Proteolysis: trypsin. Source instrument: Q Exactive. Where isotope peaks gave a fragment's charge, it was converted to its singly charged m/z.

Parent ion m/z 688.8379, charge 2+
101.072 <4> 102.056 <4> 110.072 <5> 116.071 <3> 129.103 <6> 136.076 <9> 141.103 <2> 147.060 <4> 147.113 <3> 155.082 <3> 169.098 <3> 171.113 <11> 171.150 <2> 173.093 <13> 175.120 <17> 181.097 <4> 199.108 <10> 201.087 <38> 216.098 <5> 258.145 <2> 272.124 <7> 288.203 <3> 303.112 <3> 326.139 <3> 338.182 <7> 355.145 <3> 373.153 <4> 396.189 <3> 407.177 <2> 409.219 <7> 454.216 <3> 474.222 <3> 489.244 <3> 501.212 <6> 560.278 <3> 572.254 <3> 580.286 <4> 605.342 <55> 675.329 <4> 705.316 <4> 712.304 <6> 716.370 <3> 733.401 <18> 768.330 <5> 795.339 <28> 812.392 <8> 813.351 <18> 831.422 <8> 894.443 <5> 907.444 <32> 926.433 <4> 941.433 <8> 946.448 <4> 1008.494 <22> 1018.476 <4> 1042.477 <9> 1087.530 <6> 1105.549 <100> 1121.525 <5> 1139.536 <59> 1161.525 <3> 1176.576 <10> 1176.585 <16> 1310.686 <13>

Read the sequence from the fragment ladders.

Since the precursor at m/z 688.8379 has charge 2+, its neutral mass is 1375.661 Da.

y series read C-terminus first; origin at water plus a proton (19.018):
y1 175.120: +156.102 = R
y2 338.182: +163.062 = Y
y3 409.219: +71.037 = A
y5 605.342: +196.123 = possibly P + V (order not shown)
y6 733.401: +128.059 = Q
y 907.444: +174.043 = unidentified residues
y 1008.494: +101.050 = T
y 1105.549: +97.055 = P
y 1176.585: +71.036 = A
Delta mass, final y ion to intact peptide (MH+): 200.08 = possibly A + E (order not shown)

With a proton (1.007) as the starting point, the b ladder from the N-terminus reads:
b2 201.087: +200.080 = possibly A + E (order not shown)
b3 272.124: +71.037 = A

What the steps support is <200.080>APT<174.043>Q<196.123>AYR; they leave the rest open.

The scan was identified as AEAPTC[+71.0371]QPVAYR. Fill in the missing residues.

200.080 = AE (calculated 200.080)
174.043 = C[+71.0371] (calculated 174.046)
196.123 = PV (calculated 196.121)
Total: 1375.655 Da calculated, 1375.661 Da from the precursor.

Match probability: 90%
Ions assigned: y9+ 1105.549, y5+ 605.342, b2+ 201.087, y7+ 907.444, y8+ 1008.494, y6+ 733.401, y1+ 175.120, y10+ 1176.585, a2+ 173.093, internal VA 171.113, internal PT 199.108, immonium Y 136.076, y2+ 338.182, y3+ 409.219, b3+ 272.124, internal PTC[+71.0371]Q 501.212, y9-H2O+ 1087.530, y10-NH3++ 580.286, immonium E 102.056, immonium Q 101.072, internal PT-H2O 181.097, internal PTC[+71.0371] 373.153, internal C[+71.0371]Q 303.112, y6-NH3+ 716.370, internal PTC[+71.0371]-H2O 355.145, internal AP 169.098, internal AP-CO 141.103